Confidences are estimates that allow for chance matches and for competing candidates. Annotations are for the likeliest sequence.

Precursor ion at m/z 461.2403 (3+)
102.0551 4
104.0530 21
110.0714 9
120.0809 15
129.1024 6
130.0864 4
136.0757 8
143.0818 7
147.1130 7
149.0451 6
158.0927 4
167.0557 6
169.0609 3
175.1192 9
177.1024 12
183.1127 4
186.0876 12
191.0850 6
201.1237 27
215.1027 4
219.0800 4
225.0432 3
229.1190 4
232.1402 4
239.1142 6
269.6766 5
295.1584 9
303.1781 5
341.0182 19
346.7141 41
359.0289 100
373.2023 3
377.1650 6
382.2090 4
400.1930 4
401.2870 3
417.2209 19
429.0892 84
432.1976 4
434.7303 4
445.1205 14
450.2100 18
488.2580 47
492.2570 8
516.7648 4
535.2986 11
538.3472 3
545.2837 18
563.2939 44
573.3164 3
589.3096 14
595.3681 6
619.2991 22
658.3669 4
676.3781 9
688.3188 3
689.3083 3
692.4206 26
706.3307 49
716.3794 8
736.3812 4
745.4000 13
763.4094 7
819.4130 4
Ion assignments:
m/z 175.1192: y1 +R
m/z 232.1402: y2 +G
m/z 303.1781: y3 +A
m/z 417.2209: y4 +N
m/z 488.2580: y5 +A
m/z 619.2991: y6 +M
m/z 706.3307: y7 +S
m/z 819.4130: y8 +L
m/z 239.1142: b2 +HT
m/z 450.2100: b5 +GPG
m/z 563.2939: b6 +L
m/z 676.3781: b7 +L
m/z 763.4094: b8 +S
m/z 382.2090: b8++
m/z 158.0927: y1-NH3
m/z 400.1930: y4-NH3
m/z 688.3188: y7-H2O
m/z 689.3083: y7-NH3
m/z 432.1976: b5-H2O
m/z 545.2837: b6-H2O
m/z 658.3669: b7-H2O
m/z 745.4000: b8-H2O
m/z 373.2023: b8-H2O++
m/z 535.2986: a6
m/z 104.0530: imm M
m/z 110.0714: imm H
Suggested sequence: HTGPGLLSMANAGR
Probability correct: 0.99
Runners-up: none
Modified residues: none
Theoretical neutral mass: 1380.6932 Da
Backbone bonds with an ion: 10 of 13
Neutral mass: 1380.699 Da
Order taken from the database: H1-T2, G3-G5

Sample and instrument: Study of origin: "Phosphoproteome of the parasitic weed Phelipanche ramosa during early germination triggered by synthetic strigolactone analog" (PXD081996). Conditions of this sample: organism: Phelipanche ramosa; material: seeds. enzyme=trypsin. MS2 spectra: HCD, acquired on Orbitrap Exploris 240.